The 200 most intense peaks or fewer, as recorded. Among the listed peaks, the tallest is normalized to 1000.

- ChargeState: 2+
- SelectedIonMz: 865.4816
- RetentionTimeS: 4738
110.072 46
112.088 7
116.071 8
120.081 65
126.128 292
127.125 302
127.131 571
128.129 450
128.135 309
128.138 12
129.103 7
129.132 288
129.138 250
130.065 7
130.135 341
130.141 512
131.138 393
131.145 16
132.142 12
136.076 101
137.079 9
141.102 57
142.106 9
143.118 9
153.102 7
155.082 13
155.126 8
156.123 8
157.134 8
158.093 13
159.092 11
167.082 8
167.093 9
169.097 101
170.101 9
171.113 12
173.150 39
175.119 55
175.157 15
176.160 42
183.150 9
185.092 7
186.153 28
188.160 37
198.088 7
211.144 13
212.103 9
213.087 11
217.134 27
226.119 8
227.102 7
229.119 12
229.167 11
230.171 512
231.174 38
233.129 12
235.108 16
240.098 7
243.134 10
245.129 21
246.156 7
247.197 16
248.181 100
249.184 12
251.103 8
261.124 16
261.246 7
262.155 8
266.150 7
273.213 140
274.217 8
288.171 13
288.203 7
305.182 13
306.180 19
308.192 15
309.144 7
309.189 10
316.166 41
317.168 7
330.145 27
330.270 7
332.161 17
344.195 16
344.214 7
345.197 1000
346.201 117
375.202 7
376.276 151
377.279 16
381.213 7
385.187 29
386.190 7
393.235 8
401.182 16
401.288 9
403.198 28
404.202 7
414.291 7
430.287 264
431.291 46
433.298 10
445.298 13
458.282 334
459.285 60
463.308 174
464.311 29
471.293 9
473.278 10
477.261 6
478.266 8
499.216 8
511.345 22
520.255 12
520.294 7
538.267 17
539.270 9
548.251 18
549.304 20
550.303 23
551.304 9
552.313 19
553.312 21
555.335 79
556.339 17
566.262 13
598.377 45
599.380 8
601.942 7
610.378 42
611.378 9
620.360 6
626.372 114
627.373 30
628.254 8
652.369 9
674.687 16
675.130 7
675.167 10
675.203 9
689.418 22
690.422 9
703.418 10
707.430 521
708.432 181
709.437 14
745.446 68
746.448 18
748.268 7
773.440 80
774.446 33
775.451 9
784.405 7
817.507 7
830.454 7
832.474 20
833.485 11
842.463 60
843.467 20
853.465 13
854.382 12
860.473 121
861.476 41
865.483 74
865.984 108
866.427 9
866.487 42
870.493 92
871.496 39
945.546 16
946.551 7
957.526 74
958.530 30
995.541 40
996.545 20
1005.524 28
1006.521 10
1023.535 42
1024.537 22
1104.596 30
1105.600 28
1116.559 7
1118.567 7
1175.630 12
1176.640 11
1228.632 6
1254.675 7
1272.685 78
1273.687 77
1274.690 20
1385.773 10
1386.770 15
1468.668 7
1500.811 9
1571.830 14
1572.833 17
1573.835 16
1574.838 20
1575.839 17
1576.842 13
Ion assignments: 376.28 -> y1 +K[+229.1629]; 463.31 -> y2 +S; 610.38 -> y3 +F; 707.43 -> y4 +P; 870.49 -> y5 +Y; 957.53 -> y6 +S; 1104.60 -> y7 +F; 1175.63 -> y8 +A; 1272.69 -> y9 +P; 1385.77 -> y10 +L; 345.20 -> b1 +[+229.1629]-D; 458.28 -> b2 +L; 555.34 -> b3 +P; 626.37 -> b4 +A; 773.44 -> b5 +F; 860.47 -> b6 +S; 1023.54 -> b7 +Y; 445.30 -> y2-H2O; 689.42 -> y4-H2O; 853.47 -> y5-NH3; 1254.68 -> y9-H2O; 842.46 -> b6-H2O; 1005.52 -> b7-H2O; 430.29 -> a2; 598.38 -> a4; 745.45 -> a5; 832.47 -> a6; 995.54 -> a7; 865.48 -> prec²⁺; 141.10 -> int. PA-CO; 169.10 -> int. PA; 183.15 -> int. LP-CO; 211.14 -> int. LP; 217.13 -> int. PF-CO; 233.13 -> int. YP-CO; 235.11 -> int. FS; 245.13 -> int. PF; 251.10 -> int. SY; 261.12 -> int. YP; 316.17 -> int. PAF; 332.16 -> int. PFS; 403.20 -> int. PAFS; 566.26 -> int. PAFSY; 120.08 -> immonium F; 136.08 -> immonium Y; 230.17 -> whole tag; 126.13 -> tag reporter; 127.13 -> tag reporter; 127.13 -> tag reporter; 128.13 -> tag reporter; 128.14 -> tag reporter; 128.14 -> tag reporter; 129.13 -> tag reporter; 129.14 -> tag reporter; 130.14 -> tag reporter; 130.14 -> tag reporter; 131.14 -> tag reporter; 131.15 -> tag reporter; 132.14 -> tag reporter M+1; 137.08 -> immonium Y M+1; 142.11 -> int. PA-CO M+1; 170.10 -> int. PA M+1; 231.17 -> whole tag M+1; 317.17 -> int. PAF M+1; 346.20 -> b1 M+1; 377.28 -> y1 M+1; 404.20 -> int. PAFS M+1; 431.29 -> a2 M+1; 459.29 -> b2 M+1; 464.31 -> y2 M+1; 556.34 -> b3 M+1; 599.38 -> a4 M+1; 611.38 -> y3 M+1; 627.37 -> b4 M+1; 690.42 -> y4-H2O M+1; 708.43 -> y4 M+1; 709.44 -> y4 M+2; 746.45 -> a5 M+1; 774.45 -> b5 M+1; 775.45 -> b5 M+2; 833.49 -> a6 M+1; 843.47 -> b6-H2O M+1; 861.48 -> b6 M+1; 865.98 -> prec²⁺ M+1; 866.49 -> prec²⁺ M+2; 871.50 -> y5 M+1; 958.53 -> y6 M+1; 996.55 -> a7 M+1; 1006.52 -> b7-H2O M+1; 1024.54 -> b7 M+1; 1105.60 -> y7 M+1; 1176.64 -> y8 M+1; 1273.69 -> y9 M+1; 1274.69 -> y9 M+2; 1386.77 -> y10 M+1
Shortlist:
1. [+229.1629]-DLPAFSYPFSK[+229.1629]	99%
Mods: a TMT 6/10/11-plex tag on the N-terminus and a TMT 6/10/11-plex tag on K11; Molecular formula: C78[13C]8H126N14[15N]2O21; Precursor mass error: -0.4 ppm; Explained intensity: 86%; Backbone bonds with an ion: 10 of 10; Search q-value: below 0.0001; Protein: Oxalate decarboxylase (Synpcc7942_2388, Q31KK1)

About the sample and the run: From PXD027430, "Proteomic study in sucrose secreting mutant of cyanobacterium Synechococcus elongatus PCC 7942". The sample was taken from Synechococcus elongatus PCC 7942 = FACHB-805. The protease used was trypsin. Tandem mass spectra were obtained on Q Exactive HF.